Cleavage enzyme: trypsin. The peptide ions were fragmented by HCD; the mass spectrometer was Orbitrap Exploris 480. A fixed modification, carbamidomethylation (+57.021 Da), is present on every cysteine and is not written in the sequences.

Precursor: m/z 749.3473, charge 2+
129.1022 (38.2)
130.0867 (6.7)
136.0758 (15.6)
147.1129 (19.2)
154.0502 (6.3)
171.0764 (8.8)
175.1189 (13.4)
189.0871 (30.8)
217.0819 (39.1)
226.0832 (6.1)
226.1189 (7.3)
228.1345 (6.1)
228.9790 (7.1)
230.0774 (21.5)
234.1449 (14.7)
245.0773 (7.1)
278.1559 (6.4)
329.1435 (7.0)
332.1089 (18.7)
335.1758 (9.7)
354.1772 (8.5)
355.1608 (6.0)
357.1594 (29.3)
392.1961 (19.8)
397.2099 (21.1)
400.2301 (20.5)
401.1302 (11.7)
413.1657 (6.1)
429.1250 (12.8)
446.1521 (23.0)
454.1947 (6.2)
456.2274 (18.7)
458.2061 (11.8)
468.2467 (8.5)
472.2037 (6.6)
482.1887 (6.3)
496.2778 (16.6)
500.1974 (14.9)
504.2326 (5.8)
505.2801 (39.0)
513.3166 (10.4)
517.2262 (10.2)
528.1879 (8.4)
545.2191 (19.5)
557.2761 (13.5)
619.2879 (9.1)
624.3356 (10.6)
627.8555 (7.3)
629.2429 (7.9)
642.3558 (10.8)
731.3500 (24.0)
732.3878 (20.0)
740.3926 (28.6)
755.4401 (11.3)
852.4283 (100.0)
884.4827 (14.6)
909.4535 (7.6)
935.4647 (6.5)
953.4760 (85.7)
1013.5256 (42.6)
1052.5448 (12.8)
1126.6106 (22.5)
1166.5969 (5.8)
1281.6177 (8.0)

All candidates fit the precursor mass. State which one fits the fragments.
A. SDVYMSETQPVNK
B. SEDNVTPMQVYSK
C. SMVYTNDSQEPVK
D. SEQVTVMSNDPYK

The answer is B, SEDNVTPMQVYSK. Matched b and y ions stand at 1 for A, 14 for B, 1 for C and 3 for D.

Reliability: 99%
Ion assignments:
ion	m/z
y1-H2O	129.10
y1-NH3	130.09
imm Y	136.08
y1	147.11
a2	189.09
b2	217.08
int QV	228.13
int DN	230.08
y2	234.14
int ED	245.08
int DNV	329.14
b3	332.11
int PMQ	357.16
y3	397.21
b4-NH3	429.13
b4	446.15
int PMQV	456.23
int TPMQ	458.21
y4	496.28
a5	517.23
b5	545.22
int PMQVY	619.29
y5	624.34
b6-NH3	629.24
y7	852.43
y8-H2O	935.46
y8	953.48
y9	1052.54
y10	1166.60
y11	1281.62